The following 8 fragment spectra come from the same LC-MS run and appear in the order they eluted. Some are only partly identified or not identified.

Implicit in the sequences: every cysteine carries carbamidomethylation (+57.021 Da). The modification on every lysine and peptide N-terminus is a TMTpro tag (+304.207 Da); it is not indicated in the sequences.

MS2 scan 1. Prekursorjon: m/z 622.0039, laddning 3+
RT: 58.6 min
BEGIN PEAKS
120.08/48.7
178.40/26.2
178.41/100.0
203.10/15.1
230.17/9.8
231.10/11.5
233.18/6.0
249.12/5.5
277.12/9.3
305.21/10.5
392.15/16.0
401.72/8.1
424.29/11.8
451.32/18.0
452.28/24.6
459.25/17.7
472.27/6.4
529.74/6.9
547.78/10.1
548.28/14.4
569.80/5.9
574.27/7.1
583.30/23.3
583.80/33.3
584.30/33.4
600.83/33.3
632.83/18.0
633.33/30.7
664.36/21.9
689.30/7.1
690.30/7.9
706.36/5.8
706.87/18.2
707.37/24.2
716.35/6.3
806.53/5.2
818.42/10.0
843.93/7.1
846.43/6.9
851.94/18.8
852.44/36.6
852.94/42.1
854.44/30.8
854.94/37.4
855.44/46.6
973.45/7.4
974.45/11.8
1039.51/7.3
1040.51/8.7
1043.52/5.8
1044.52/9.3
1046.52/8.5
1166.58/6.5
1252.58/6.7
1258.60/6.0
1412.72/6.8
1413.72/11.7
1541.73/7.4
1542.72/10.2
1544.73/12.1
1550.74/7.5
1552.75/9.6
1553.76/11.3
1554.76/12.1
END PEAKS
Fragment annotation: 451.32 (y1 +K); 806.53 (y4 +ELL); 472.27 (y5²⁺ +D[+21.9819]); 600.83 (y8²⁺ +AGE); 1412.72 (y10 +PD); 706.87 (y10²⁺); 452.28 (b1 +F); 664.36 (b3 +PD); 424.29 (a1); 120.08 (imm(F)); 305.21 (cleaved tag); 707.37 (y10²⁺ M+1); 1413.72 (y10 M+1)
Best match: FPDAGEDELLK plus a sodium ion in place of a proton (+21.982 Da), site not determined, fairly high

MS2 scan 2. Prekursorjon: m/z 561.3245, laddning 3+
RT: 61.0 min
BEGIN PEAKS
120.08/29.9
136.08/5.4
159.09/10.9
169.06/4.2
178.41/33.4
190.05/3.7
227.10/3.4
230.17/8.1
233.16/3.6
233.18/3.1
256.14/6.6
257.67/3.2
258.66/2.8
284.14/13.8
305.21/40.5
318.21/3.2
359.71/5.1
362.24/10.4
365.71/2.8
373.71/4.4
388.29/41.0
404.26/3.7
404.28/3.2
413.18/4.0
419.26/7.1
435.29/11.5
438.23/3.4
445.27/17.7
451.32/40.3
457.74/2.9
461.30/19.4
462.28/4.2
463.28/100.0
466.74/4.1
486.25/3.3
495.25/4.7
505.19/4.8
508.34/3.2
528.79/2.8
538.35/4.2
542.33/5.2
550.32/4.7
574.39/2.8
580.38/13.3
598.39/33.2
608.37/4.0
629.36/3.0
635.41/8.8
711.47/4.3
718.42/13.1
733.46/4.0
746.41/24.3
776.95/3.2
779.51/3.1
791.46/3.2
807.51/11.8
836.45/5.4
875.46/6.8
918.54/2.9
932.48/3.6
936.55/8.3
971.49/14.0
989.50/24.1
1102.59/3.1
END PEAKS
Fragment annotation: no assignments
Best match: not identified

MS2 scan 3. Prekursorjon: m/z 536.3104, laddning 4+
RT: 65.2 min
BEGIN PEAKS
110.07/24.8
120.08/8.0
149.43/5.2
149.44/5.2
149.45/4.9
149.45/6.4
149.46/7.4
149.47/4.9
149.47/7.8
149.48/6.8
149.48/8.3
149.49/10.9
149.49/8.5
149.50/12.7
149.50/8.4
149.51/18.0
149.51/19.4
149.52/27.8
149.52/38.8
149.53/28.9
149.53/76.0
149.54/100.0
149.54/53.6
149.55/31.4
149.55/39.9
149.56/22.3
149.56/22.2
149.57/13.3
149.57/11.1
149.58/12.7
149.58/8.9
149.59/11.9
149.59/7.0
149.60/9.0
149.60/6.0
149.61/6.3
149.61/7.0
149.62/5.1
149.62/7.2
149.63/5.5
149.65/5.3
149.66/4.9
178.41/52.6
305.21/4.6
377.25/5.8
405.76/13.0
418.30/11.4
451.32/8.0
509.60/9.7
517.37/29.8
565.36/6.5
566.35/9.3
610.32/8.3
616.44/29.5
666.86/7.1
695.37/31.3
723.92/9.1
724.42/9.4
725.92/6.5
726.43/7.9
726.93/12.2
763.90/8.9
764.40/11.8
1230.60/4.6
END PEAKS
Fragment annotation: 451.32 (y1 +K); 565.36 (y3 +GG); 610.32 (y8²⁺); 666.86 (y9²⁺ +L); 695.37 (y10²⁺ +G); 763.90 (y11²⁺ +H); 509.60 (y11³⁺); 418.30 (b1 +L); 517.37 (b2 +V); 616.44 (b3 +V); 377.25 (b4²⁺ +H); 405.76 (b5²⁺ +G); 110.07 (imm(H)); 120.08 (imm(F)); 305.21 (cleaved tag); 764.40 (y11²⁺ M+1)
Best match: LVVHGLLEDQFGGK + a sodium ion in place of a proton (+21.982 Da) (site open), fairly high

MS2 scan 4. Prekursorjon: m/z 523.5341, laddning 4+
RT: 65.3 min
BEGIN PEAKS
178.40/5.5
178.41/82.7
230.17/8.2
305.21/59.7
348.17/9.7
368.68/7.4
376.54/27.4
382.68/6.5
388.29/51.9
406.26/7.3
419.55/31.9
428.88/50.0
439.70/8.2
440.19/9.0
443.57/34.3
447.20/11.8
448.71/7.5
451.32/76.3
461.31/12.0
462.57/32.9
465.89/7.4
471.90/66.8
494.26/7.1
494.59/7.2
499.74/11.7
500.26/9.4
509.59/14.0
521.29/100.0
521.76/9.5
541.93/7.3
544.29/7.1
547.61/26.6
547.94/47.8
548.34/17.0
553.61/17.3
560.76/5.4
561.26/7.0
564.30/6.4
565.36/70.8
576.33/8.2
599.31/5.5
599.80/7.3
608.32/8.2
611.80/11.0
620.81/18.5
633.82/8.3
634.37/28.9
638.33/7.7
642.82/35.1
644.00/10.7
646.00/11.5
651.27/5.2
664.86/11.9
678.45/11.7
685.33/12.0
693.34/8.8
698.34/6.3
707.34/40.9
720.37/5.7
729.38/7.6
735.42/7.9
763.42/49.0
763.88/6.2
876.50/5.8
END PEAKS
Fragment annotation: 451.32 (y1 +K); 565.36 (y2 +N); 678.45 (y3 +L); 544.29 (y6²⁺ +IE[+37.9469]E); 608.32 (y7²⁺ +Q); 664.86 (y8²⁺ +I); 729.38 (y9²⁺ +E); 406.26 (b1 +T); 521.29 (b2 +D); 634.37 (b3 +L); 763.42 (b4 +E); 876.50 (b5 +I); 548.34 (y2-NH3); 599.31 (y7-H2O²⁺); 599.80 (y7-NH3²⁺); 720.37 (y9-H2O²⁺); 735.42 (a4); 305.21 (cleaved tag)
Best match: TDLEIQIEELNK plus a calcium ion in place of two protons (+37.947 Da), site not determined, fairly high

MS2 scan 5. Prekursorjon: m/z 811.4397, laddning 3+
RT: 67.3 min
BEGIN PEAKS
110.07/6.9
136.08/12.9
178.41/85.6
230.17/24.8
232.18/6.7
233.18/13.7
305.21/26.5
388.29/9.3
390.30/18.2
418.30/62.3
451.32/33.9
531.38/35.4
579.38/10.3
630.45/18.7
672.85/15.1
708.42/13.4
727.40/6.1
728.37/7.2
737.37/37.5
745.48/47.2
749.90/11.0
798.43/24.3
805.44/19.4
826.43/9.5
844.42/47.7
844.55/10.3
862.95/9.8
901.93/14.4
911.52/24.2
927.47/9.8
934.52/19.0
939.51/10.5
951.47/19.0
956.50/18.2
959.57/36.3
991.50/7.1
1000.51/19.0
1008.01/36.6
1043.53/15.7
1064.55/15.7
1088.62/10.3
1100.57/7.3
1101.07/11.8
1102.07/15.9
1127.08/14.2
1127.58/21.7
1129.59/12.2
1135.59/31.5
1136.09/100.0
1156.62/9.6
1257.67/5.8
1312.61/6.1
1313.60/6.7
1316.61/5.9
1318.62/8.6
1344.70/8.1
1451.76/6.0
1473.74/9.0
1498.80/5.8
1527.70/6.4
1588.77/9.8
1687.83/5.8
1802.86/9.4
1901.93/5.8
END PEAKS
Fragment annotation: 451.32 (y1 +K); 579.38 (y2 +Q); 708.42 (y3 +E); 956.50 (y5 +PE[+21.9819]); 1043.53 (y6 +S); 1156.62 (y7 +L); 1257.67 (y8 +T); 1344.70 (y9 +S); 672.85 (y9²⁺); 1473.74 (y10 +E); 737.37 (y10²⁺); 1588.77 (y11 +D); 1687.83 (y12 +V); 844.42 (y12²⁺); 1802.86 (y13 +D); 901.93 (y13²⁺); 1901.93 (y14 +V); 951.47 (y14²⁺); 1008.01 (y15²⁺ +L); 418.30 (b1 +L); 531.38 (b2 +L); 630.45 (b3 +V); 745.48 (b4 +D); 844.55 (b5 +V); 959.57 (b6 +D); 1088.62 (b7 +E); 728.37 (y10-H2O²⁺); 390.30 (a1); 805.44 (precursor-H2O³⁺); 305.21 (cleaved tag)
Best match: LLVDVDESTLSPEEQK + a sodium ion in place of a proton (+21.982 Da) (site open), fairly high

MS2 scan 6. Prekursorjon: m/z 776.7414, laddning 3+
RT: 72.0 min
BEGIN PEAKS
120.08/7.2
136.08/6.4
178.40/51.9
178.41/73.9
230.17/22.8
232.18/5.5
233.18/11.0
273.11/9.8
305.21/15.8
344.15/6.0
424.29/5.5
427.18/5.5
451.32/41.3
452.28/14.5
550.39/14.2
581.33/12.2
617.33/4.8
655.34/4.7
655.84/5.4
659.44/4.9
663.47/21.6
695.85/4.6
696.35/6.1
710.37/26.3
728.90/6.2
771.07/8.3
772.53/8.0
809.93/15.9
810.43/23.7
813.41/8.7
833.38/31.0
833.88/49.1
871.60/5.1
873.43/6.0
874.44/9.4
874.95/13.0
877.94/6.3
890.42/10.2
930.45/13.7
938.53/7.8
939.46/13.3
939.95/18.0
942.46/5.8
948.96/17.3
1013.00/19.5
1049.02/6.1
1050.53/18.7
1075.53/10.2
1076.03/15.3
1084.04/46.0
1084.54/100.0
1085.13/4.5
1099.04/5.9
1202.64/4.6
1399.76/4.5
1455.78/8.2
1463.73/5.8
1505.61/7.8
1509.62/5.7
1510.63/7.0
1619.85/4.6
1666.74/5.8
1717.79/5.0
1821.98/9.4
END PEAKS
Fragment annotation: 451.32 (y1 +K); 550.39 (y2 +V); 663.47 (y3 +I); 938.53 (y5 +CD); 1202.64 (y7 +IE[+21.9819]); 1455.78 (y10 +GPV); 809.93 (y11²⁺ +Y); 874.44 (y12²⁺ +E); 452.28 (b1 +F); 581.33 (b2 +E); 710.37 (b3 +E); 873.43 (b4 +Y); 930.45 (b5 +G); 424.29 (a1); 771.07 (precursor-NH3³⁺); 120.08 (imm(F)); 136.08 (imm(Y)); 305.21 (cleaved tag); 810.43 (y11²⁺ M+1); 874.95 (y12²⁺ M+1)
Best match: FEEYGPVIECDIVK with a sodium ion in place of a proton (+21.982 Da); the site is not settled, fairly high

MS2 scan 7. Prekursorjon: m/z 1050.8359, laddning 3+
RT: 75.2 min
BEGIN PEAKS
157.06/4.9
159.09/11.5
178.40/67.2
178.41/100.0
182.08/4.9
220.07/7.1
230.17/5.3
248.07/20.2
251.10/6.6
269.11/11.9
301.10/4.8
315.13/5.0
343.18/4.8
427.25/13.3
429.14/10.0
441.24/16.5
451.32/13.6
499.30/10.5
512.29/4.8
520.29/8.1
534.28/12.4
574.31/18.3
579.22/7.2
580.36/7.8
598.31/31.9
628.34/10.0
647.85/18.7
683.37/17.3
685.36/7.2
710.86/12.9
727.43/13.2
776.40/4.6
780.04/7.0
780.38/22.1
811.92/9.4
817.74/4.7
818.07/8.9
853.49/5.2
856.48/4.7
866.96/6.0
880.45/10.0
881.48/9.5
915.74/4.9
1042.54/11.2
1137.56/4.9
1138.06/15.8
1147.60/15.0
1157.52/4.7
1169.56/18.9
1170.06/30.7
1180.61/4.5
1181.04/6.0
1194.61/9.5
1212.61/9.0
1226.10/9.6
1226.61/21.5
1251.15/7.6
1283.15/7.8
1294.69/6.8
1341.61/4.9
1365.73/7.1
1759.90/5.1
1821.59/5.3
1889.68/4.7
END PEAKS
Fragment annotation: 182.08 (y1 +Y); 269.11 (y2 +S); 429.14 (y3 +C); 499.30 (b2 +GH); 628.34 (b3 +E); 685.36 (b4 +G); 343.18 (b4²⁺); 881.48 (b6 +PV); 441.24 (b6²⁺); 534.28 (b7²⁺ +W); 598.31 (b8²⁺ +Q); 1294.69 (b9 +V); 647.85 (b9²⁺); 1365.73 (b10 +A); 683.37 (b10²⁺); 776.40 (b11²⁺ +W); 811.92 (b12²⁺ +A); 1759.90 (b13 +H); 880.45 (b13²⁺); 1169.56 (b18²⁺); 1226.10 (b19²⁺ +I); 251.10 (y2-H2O); 853.49 (a6); 579.22 (internal-PM[+15.9949]YGN); 159.09 (imm(W)); 1170.06 (b18²⁺ M+1); 1226.61 (b19²⁺ M+1)
Best match: GHEGPVWQVAWAHPM[+15.9949]YGNILASCSY, fairly high
Modifications: oxidation on M15 | Elemental formula: C137[13C]7H205N35[15N]2O39S2 | Calculated mass: 3149.4812 Da | Peptide ends: one end was not made by the enzyme

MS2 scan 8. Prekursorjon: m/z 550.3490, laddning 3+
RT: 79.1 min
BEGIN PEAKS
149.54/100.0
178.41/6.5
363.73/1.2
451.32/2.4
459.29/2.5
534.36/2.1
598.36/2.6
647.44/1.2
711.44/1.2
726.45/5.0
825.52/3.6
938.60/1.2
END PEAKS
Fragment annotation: 451.32 (y1 +K); 598.36 (y2 +M[+15.9949]); 711.44 (y3 +L); 459.29 (b2 +PG); 726.45 (b5 +PIG); 825.52 (b6 +V); 938.60 (b7 +L); 534.36 (y2-CH4SO); 647.44 (y3-CH4SO)
Best match: PGPIGVLLM[+15.9949]K, fairly high
Modifications: oxidation on M9 | Elemental formula: C64[13C]14H135N13[15N]4O18S | Calculated mass: 1648.0243 Da

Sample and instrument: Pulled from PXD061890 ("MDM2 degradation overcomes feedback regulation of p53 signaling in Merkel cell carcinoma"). This sample is of Homo sapiens origin. The sample was digested using trypsin. The instrument was Orbitrap Fusion Lumos, and the fragmentation method was HCD.